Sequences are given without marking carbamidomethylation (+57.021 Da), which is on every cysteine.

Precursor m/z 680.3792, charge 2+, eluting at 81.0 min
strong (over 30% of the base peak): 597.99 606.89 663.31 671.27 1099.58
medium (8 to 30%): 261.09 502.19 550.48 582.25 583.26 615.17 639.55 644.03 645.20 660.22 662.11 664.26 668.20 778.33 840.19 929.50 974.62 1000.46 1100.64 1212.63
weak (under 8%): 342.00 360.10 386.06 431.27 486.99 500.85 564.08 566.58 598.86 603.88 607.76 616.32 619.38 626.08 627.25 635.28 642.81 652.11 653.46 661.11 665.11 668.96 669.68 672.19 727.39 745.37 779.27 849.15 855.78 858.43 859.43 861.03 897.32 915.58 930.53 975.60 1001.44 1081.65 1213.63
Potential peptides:
* VGTGAPVYLAAVLE 0.99
Modifications: none | Formula: C63H102N14O19 | Theoretical neutral mass: 1358.7446 Da | Mass error: -0.5 ppm | Bond coverage: 8 of 13 | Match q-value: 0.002
Assigned peaks: y2+ at 261.09, y3+ at 360.10, b5+ at 386.06, y4+ at 431.27, y5+ at 502.19, b7+ at 582.25, y6+ at 615.17, prec-H2O++ at 671.27, b8-H2O+ at 727.39, b8+ at 745.37, y7+ at 778.33, y7+ isotope at 779.27, b9+ at 858.43, b10+ at 929.50, b10+ isotope at 930.53, y9+ at 974.62, y9+ isotope at 975.60, b11+ at 1000.46, b11+ isotope at 1001.44, b12-H2O+ at 1081.65, b12+ at 1099.58, b12+ isotope at 1100.64, b13+ at 1212.63, b13+ isotope at 1213.63

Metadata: The digesting enzyme was trypsin. The technique used to fragment the peptides was CID. Fragments were measured at unit resolution, so match them within 0.5 m/z.